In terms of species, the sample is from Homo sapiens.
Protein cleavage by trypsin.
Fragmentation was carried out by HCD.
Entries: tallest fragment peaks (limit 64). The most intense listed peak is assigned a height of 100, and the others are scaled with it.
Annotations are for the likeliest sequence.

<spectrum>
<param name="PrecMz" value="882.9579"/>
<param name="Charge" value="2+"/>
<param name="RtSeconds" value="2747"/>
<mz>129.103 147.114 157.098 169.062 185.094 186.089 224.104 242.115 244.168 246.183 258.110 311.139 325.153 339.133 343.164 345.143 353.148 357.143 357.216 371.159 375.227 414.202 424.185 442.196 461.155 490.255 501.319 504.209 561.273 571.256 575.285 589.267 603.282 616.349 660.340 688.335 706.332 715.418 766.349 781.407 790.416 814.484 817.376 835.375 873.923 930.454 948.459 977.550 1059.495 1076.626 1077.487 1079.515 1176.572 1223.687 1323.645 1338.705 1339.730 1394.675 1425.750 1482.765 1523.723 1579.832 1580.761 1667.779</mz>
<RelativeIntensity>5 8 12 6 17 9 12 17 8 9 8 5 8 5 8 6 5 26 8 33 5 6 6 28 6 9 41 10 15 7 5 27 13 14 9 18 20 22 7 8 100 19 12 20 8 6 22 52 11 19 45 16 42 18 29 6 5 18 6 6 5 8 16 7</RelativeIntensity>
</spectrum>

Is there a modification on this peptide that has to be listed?
Nope.

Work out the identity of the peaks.
147.114: y1 | 244.168: y2 | 501.319: y4 | 616.349: y5 | 715.418: y6 | 814.484: y7 | 977.550: y8 | 1076.626: y9 | 1223.687: y10 | 1338.705: y11 | 1425.750: y12 | 1482.765: y13 | 1579.832: y14 | 790.416: y14²⁺ | 186.089: b2 | 129.103: y1-H2O | 781.407: y14-H2O²⁺ | 169.062: b2-NH3 | 224.104: PGS-H2O internal | 242.115: PGS internal | 357.143: PGSD internal | 603.282: PGSDFV internal

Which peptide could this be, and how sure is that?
{"ANPGSDFVYVVDTRPK": "high"}

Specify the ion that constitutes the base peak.
The identity of the m/z 790.416 peak is y14²⁺: the last 14 residues (PGSDFVYVVDTRPK), charge 2+.